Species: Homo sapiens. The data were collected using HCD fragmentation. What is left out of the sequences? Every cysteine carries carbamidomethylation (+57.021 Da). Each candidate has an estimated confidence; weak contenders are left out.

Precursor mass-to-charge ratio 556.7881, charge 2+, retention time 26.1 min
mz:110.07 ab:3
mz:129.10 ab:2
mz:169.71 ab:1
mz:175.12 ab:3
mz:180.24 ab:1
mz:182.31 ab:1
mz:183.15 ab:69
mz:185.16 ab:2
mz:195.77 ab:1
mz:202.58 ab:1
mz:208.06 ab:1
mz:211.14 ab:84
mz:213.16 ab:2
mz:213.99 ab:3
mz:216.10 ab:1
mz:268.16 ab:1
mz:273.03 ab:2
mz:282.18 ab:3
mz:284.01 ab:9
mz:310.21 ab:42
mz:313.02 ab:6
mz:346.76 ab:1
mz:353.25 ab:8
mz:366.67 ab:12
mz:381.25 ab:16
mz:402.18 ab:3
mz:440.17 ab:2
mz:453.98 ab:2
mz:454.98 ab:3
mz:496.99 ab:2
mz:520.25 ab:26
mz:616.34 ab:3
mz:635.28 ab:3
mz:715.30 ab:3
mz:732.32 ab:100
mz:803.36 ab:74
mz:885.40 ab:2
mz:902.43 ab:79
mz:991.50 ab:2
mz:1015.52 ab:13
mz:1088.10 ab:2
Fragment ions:
mz,ion
175.12,y1
520.25,y5
635.28,y6
732.32,y7
366.67,y7++
803.36,y8
402.18,y8++
902.43,y9
1015.52,y10
211.14,b2
310.21,b3
381.25,b4
715.30,y7-NH3
885.40,y9-NH3
183.15,a2
353.25,a4
185.16,LV-CO internal
213.16,LV internal
268.16,VAP internal
Matches: {"PLVAPDNGSSR": "99%"}
PTMs: none | Elemental formula: C46H77N15O17 | Monoisotopic mass: 1111.5622 Da | Mass error: -0.5 ppm | Explained intensity: 91% | Cleavages seen: 7 of 10 | Protein: RELT-like protein 1 (RELL1, Q8IUW5) | Position in protein: 25-35 | Species: Homo sapiens | Observed mass: 1111.562 Da | Order not fixed by the main ion series: N7-S10